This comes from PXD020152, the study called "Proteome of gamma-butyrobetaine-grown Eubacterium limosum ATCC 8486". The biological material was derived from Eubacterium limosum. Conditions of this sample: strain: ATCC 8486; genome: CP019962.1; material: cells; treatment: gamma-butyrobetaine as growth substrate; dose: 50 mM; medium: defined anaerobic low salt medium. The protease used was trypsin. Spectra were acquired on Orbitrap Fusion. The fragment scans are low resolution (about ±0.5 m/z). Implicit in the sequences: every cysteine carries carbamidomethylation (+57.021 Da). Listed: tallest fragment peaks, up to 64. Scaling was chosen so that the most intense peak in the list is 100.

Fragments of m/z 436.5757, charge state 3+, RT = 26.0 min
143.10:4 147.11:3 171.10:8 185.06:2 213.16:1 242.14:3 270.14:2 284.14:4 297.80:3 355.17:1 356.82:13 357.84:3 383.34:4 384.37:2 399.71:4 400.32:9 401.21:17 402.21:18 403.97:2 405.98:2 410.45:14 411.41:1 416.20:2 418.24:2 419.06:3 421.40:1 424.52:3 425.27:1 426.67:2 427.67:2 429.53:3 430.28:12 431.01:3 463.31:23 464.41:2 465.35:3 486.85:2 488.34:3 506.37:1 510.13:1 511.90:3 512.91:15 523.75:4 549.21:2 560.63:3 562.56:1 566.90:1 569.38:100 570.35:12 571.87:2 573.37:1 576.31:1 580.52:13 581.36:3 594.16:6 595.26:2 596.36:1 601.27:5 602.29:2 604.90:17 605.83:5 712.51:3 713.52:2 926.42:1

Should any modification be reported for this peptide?
None.

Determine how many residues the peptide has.
Number of residues: 12.

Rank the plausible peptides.
VALVPDHFAPNK
Conf.: very high, 99%

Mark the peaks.
y10(2+) at 569.38 | y8(2+) at 463.31 | y11(2+) at 604.90 | y9(2+) at 512.91 | b2 at 171.10 | b3 at 284.14 | b4 at 383.34 | a2 at 143.10 | y1 at 147.11

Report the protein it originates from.
3-isopropylmalate dehydratase large subunit (leuC, A0ABT5UQS7), residues 60 to 71; number of other genes with the same peptide: 1.

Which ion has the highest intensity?
That peak, m/z 569.38, is y10(2+): the last 10 residues (LVPDHFAPNK), charge 2+.